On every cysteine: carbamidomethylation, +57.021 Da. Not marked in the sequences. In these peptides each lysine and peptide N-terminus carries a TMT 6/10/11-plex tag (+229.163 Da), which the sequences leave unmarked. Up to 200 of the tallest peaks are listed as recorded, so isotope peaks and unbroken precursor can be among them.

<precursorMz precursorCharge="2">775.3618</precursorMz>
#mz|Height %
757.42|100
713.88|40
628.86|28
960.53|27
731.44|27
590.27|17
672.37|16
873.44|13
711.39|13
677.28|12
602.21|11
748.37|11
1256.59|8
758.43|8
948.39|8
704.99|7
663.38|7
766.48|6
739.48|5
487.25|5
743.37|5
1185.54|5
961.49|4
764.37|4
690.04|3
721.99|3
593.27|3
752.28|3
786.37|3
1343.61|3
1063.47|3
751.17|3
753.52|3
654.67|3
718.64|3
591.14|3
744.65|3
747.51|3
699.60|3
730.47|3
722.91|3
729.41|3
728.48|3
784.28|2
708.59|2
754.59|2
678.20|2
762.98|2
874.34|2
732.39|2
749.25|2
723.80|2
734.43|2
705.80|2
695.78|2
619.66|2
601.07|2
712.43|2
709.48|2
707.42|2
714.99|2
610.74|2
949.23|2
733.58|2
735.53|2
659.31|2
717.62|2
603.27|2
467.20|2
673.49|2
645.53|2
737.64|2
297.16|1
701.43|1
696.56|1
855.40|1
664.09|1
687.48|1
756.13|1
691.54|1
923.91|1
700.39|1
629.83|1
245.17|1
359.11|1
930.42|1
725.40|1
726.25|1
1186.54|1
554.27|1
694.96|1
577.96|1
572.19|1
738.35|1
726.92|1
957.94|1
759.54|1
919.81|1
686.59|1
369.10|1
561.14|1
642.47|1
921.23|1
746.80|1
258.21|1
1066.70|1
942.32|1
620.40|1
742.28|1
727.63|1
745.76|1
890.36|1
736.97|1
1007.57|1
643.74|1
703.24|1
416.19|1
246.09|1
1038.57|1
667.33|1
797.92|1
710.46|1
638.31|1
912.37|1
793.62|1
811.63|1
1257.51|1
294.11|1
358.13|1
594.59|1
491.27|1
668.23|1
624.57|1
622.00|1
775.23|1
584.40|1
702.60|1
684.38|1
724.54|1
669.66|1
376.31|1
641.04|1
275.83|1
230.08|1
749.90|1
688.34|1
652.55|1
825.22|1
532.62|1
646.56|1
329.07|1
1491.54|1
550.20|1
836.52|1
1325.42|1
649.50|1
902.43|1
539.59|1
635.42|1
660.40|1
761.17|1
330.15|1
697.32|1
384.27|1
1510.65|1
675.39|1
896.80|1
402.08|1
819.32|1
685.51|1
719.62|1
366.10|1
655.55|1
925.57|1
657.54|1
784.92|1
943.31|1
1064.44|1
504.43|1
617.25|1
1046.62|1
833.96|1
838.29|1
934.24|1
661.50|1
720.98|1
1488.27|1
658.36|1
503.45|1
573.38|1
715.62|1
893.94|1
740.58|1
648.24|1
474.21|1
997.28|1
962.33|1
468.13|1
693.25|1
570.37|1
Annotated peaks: 487.25 (b2) | 590.27 (y6) | 591.14 (y6 iso1) | 602.21 (b3) | 603.27 (b3 iso1) | 677.28 (y7) | 678.20 (y7 iso1) | 764.37 (y8) | 766.48 (prec-H2O^2) | 786.37 (b5) | 873.44 (b6) | 874.34 (b6 iso1) | 948.39 (y10) | 949.23 (y10 iso1) | 960.53 (b7) | 961.49 (b7 iso1) | 1063.47 (y11) | 1064.44 (y11 iso1) | 1185.54 (b9) | 1186.54 (b9 iso1) | 1256.59 (b10) | 1257.51 (b10 iso1) | 1343.61 (b11)
Putative peptide: QEDPSSSPQASTS
Certainty: 98%
Modified residues: only the fixed ones
Molecular formula: C59[13C]4H101N16[15N]O28
Calculated mass: 1548.7106 Da
Precursor error: -1.0 ppm
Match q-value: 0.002
Taxon: Mus musculus
Precursor neutral mass: 1548.709 Da
Order not shown by the fragments: Q1-E2, P4-S5, P8-Q9, T12-S13

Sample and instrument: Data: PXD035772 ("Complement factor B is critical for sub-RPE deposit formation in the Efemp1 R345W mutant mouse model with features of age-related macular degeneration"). The material is from Mus musculus. Digestion was done with trypsin. Acquired on Orbitrap Fusion Lumos with CID. Expect fragment mass errors of up to 0.5 m/z.